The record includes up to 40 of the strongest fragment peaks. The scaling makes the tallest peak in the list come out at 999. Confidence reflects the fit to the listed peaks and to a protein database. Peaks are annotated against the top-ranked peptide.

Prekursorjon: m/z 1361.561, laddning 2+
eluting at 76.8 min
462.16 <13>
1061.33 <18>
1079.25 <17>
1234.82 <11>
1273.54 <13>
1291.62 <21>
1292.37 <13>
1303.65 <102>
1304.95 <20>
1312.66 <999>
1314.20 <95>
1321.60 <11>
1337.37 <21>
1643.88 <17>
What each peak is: 462.16 = y4, 1291.62 = y11, 1643.88 = b12, 1273.54 = y11-18, 1312.66 = precursor-98^2+
Call: (+229.16)-RAS(+79.97)VC(+57.02)AEAYNPDEEEDDAESR
Probability: 40%
Other possibilities: (+229.16)-RASVC(+57.02)AEAY(+79.97)NPDEEEDDAESR, probability 15%
Same sequence; the site is what is uncertain.

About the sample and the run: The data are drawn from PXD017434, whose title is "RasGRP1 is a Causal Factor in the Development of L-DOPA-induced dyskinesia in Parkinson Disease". Sample from Mus musculus. Recorded for this sample: material: striatum; treatment: L-DOPA; extract: phosphopeptide enrichment (Fe-NTA). Proteins were proteolysed with trypsin. The instrument was Orbitrap Fusion, and the fragmentation method was CID. The fragment scans are low resolution (about ±0.5 m/z).